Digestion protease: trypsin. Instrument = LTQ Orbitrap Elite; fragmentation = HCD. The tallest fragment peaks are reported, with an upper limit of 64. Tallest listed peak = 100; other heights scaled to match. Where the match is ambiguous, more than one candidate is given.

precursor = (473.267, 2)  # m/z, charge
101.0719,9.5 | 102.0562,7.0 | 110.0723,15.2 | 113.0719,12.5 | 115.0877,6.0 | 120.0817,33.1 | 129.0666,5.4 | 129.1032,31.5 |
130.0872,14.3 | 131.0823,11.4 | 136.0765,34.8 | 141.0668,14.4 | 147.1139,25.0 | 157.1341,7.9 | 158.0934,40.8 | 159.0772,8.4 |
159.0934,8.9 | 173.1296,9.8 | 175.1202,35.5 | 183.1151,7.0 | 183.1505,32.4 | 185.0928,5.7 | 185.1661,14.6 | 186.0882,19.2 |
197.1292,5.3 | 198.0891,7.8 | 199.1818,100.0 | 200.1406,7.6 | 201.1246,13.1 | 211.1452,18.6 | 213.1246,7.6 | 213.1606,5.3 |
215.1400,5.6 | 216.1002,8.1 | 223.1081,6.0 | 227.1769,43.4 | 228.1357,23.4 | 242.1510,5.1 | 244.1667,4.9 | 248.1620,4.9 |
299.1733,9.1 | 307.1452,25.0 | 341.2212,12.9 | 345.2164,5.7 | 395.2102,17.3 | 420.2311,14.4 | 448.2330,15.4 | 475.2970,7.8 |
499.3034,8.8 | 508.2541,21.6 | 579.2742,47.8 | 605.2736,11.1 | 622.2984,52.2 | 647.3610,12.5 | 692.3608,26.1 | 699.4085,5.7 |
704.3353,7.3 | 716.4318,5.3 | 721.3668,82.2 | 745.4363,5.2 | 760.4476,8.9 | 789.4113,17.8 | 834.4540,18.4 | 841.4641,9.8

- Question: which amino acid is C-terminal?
  K, that is, lysine.

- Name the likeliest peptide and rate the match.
  NALNILC[Carbamidomethyl]K [very high]

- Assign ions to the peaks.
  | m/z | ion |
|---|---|
| 158.0934 | a_2 |
| 129.1032 | y_1-18 |
| 307.1452 | y_2 |
| 147.1139 | y_1 |
| 186.0882 | b_2 |
| 395.2102 | b_4-18 |
| 420.2311 | y_3 |
| 130.0872 | y_1-17 |
| 647.3610 | y_5 |
| 299.1733 | b_3 |
| 760.4476 | y_6 |